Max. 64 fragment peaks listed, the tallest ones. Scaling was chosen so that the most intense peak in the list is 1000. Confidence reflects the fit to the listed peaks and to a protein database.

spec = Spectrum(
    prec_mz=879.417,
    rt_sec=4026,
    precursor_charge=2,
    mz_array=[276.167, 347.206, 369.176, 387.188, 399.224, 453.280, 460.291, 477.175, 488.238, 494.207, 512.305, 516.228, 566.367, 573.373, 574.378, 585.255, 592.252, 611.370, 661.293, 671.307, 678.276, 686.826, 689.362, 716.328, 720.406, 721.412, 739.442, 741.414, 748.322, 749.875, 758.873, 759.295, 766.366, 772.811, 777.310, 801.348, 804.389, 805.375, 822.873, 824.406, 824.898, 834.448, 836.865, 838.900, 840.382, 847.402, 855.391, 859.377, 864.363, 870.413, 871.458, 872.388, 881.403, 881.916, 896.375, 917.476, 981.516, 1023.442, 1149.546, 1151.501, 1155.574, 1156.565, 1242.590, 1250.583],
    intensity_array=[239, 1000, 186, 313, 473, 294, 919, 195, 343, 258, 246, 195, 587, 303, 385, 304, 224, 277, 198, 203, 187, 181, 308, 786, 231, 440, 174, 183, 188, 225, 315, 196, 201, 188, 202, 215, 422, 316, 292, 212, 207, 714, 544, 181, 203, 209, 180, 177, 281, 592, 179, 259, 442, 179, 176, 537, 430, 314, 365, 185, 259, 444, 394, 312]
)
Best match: LGTDESC(pam)FNM(ox)ILATR
Assignment confidence: 99%
Matched intensity: 35%; Bonds covered: 11 of 14; From protein: Annexin A7 (ANXA7, P20073); Residues: 357-371; Taxon: Homo sapiens; Residues whose order the peaks leave open: G2-D4, T14-R15
Matched peaks: 276.167 y2, 347.206 y3, 460.291 y4, 573.373 y5, 720.406 y6, 834.448 y7, 981.516 y8, 1155.574 y9, 1242.590 y10, 822.873 y14++, 387.188 b4, 516.228 b5, 777.310 b7, 369.176 b4-H2O, 585.255 b6-H2O, 759.295 b7-H2O, 488.238 a5, 870.413 precursor-H2O++

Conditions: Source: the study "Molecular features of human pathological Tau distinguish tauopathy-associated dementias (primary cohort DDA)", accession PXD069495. Sample from Homo sapiens. Sample details: material: cerebral cortex; clinical group: Alzheimer disease; extract: sarkosyl-insoluble fraction. The proteins underwent trypsin digestion. Data were collected on timsTOF Pro.